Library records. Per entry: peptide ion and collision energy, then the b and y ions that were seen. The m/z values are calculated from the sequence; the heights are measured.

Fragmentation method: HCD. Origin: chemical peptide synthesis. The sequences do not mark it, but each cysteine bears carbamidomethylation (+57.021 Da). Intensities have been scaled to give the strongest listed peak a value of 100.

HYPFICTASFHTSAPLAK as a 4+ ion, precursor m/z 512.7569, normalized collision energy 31
(147.113, 20) y1|(218.150, 18) y2|(273.129, 22) b4++|(301.130, 65) b2|(398.182, 8) b3|(412.735, 18) y8++|(428.287, 14) y4|(486.269, 6) y9++
(499.324, 5) y5|(529.785, 22) y10++|(545.251, 100) b4|(565.304, 17) y11++|(615.828, 35) y12++|(658.335, 29) b5|(695.843, 32) y13++|(752.385, 5) y14++
(824.462, 15) y8|(971.531, 5) y9|(1058.563, 5) y10

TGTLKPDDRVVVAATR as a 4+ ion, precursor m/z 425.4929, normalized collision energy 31
(159.076, 11) b2|(175.119, 11) y1|(260.124, 3) b3|(276.167, 7) y2|(347.204, 17) y3|(400.223, 4) y11+++|(418.241, 26) y4|(436.277, 11) y8++
(442.921, 9) y12+++|(480.616, 1) y13+++|(492.759, 2) b9++|(493.791, 52) y9++|(514.298, 7) y14+++|(517.309, 7) y5|(533.306, 26) y15+++|(542.293, 4) b10++
(551.304, 7) y10++|(591.828, 9) b11++|(599.831, 100) y11++|(616.378, 2) y6|(641.362, 2) b12++|(663.878, 20) y12++|(715.446, 2) y7|(720.420, 6) y13++

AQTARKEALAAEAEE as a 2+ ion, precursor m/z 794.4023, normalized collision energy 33
(148.060, 43) y1|(200.103, 100) b2|(277.103, 36) y2|(301.151, 23) b3|(348.140, 29) y3|(372.188, 3) b4|(393.217, 6) b7++|(428.735, 17) b8++
(477.183, 13) y4|(485.277, 16) b9++|(520.796, 41) b10++|(528.289, 20) b5|(548.220, 12) y5|(556.315, 46) b11++|(619.257, 6) y6|(620.836, 100) b12++
(656.354, 88) b13++|(694.854, 3) y13++|(720.876, 45) b14++|(785.426, 55) b7|(856.464, 48) b8|(969.548, 65) b9|(1040.585, 77) b10|(1111.622, 57) b11
(1240.664, 55) b12|(1287.654, 4) y12|(1311.702, 30) b13|(1388.702, 10) y13|(1440.744, 4) b14

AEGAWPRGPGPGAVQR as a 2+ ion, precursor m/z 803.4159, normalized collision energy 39
(175.119, 100) y1|(201.087, 24) b2|(258.108, 71) b3|(303.178, 15) y2|(329.146, 33) b4|(515.225, 13) b5|(530.305, 11) y5|(546.307, 11) y11++
(627.357, 15) y6|(703.376, 57) y14++|(768.379, 13) b7|(781.432, 30) y8|(825.400, 11) b8|(838.453, 68) y9|(1133.549, 12) b12|(1204.586, 17) b13

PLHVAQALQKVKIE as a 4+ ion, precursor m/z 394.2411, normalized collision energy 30
(148.060, 45) y1|(174.605, 12) b3++|(211.144, 4) b2|(224.139, 12) b4++|(259.658, 9) b5++|(261.145, 30) y2|(308.705, 3) y5++|(323.687, 49) b6++
(348.203, 100) b3|(359.206, 30) b7++|(372.734, 4) y6++|(389.239, 42) y3|(415.748, 4) b8++|(429.276, 7) y7++|(447.271, 33) b4|(455.273, 12) y12+++
(464.795, 17) y8++|(479.777, 3) b9++|(488.308, 37) y4|(492.968, 8) y13+++|(518.309, 22) b5|(528.824, 10) y9++|(543.825, 4) b10++|(564.343, 20) y10++
(593.359, 3) b11++|(613.877, 6) y11++|(616.403, 33) y5|(646.367, 23) b6|(717.404, 40) b7|(744.461, 11) y6|(830.488, 5) b8|(857.545, 6) y7
(928.583, 6) y8|(958.547, 4) b9

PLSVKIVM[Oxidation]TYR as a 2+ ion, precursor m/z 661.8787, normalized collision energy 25
(175.119, 30) y1|(211.144, 3) b2|(298.176, 6) b3|(338.182, 1) y2|(369.250, 2) b7++|(397.245, 5) b4|(463.760, 1) y7++|(525.340, 5) b5
(556.810, 18) y9++|(586.265, 2) y4|(613.352, 5) y10++|(638.424, 3) b6|(685.334, 8) y5|(798.418, 11) y6|(884.527, 100) b8|(926.513, 11) y7
(1025.581, 4) y8|(1112.613, 8) y9|(1148.638, 6) b10|(1225.697, 8) y10

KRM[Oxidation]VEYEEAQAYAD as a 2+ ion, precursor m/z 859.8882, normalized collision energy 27
(134.045, 1) y1|(205.082, 11) y2|(285.203, 2) b2|(368.145, 11) y3|(432.239, 1) b3|(439.182, 6) y4|(476.731, 2) b7++|(531.307, 3) b4
(541.253, 5) b8++|(567.241, 3) y5|(576.771, 14) b9++|(638.278, 2) y6|(640.801, 47) b10++|(660.350, 6) b5|(676.319, 100) b11++|(757.851, 64) b12++
(793.369, 44) b13++|(823.413, 6) b6|(952.456, 8) b7|(1081.498, 7) b8|(1152.535, 11) b9|(1280.594, 10) b10|(1351.631, 15) b11|(1514.694, 1) b12

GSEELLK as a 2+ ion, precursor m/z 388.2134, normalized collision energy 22
(145.061, 34) b2|(147.113, 26) y1|(260.197, 17) y2|(274.103, 2) b3|(316.187, 2) y5++|(359.703, 35) y6++|(373.281, 12) y3|(403.146, 4) b4
(502.324, 38) y4|(516.230, 5) b5|(629.314, 2) b6|(631.366, 100) y5|(718.398, 3) y6

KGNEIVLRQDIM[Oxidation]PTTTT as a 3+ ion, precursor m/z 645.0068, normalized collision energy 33
(120.066, 54) y1|(186.124, 4) b2|(221.113, 44) y2|(322.161, 5) y3|(429.209, 5) b4|(455.777, 3) b8++|(519.806, 1) b9++|(520.261, 11) y5
(542.293, 9) b5|(577.320, 57) b10++|(633.862, 56) b11++|(641.362, 6) b6|(707.380, 100) b12++|(754.446, 3) b7|(755.906, 2) b13++|(806.430, 14) b14++
(856.954, 7) b15++|(907.477, 5) b16++|(910.547, 1) b8|(1153.632, 5) b10|(1266.716, 3) b11|(1413.752, 2) b12